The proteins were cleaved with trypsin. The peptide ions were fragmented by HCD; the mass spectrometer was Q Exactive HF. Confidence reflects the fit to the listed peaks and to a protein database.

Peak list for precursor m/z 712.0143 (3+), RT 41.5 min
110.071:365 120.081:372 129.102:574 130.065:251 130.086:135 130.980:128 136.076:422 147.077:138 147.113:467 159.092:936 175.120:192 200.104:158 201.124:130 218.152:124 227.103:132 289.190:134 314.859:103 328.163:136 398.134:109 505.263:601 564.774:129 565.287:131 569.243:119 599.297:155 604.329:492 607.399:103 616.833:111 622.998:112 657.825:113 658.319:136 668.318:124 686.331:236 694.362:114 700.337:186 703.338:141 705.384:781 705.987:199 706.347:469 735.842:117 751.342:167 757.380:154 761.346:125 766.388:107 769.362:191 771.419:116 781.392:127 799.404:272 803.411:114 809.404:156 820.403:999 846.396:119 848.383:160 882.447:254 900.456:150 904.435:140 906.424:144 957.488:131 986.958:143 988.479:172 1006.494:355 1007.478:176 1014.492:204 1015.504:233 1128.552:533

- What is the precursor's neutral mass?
  M = (m/z − 1.00728) × 3 = 2133.021 Da.

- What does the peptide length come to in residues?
  21 amino acid residues.

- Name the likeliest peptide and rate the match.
  1. IGSGHFSLTGGNWDTVSEAAK (confident)

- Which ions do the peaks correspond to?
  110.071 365 H immonium
120.081 372 F immonium
129.102 574 y1-H2O
130.065 251 n/a
130.086 135 y1-NH3
130.980 128 n/a
136.076 422 n/a
147.077 138 n/a
147.113 467 y1
159.092 936 W immonium
175.120 192 n/a
200.104 158 n/a
201.124 130 y2-NH3
218.152 124 y2
227.103 132 n/a
289.190 134 y3
314.859 103 n/a
328.163 136 n/a
398.134 109 n/a
505.263 601 y5
564.774 129 b12^2
565.287 131 n/a
569.243 119 n/a
599.297 155 b6
604.329 492 y6
607.399 103 n/a
616.833 111 n/a
622.998 112 n/a
657.825 113 b13^2
658.319 136 n/a
668.318 124 y13^2
686.331 236 b7
694.362 114 n/a
700.337 186 n/a
703.338 141 n/a
705.384 781 y7
705.987 199 n/a
706.347 469 precursor-NH3^3
735.842 117 n/a
751.342 167 n/a
757.380 154 n/a
761.346 125 n/a
766.388 107 n/a
769.362 191 n/a
771.419 116 a8
781.392 127 b8-H2O
799.404 272 b8
803.411 114 n/a
809.404 156 n/a
820.403 999 y8
846.396 119 n/a
848.383 160 n/a
882.447 254 b9-H2O
900.456 150 b9
904.435 140 n/a
906.424 144 n/a
957.488 131 b10
986.958 143 n/a
988.479 172 y9-H2O
1006.494 355 y9
1007.478 176 n/a
1014.492 204 b11
1015.504 233 n/a
1128.552 533 b12

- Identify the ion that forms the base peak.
  m/z 820.403 is assigned as y8, that is, the last 8 residues (DTVSEAAK), charge 1+.

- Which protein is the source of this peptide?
  Ribosomal protein S6 kinase (rps6ka1, A0A8D3DH80), residues 681 to 701; it is shared, with other genes numbering 1.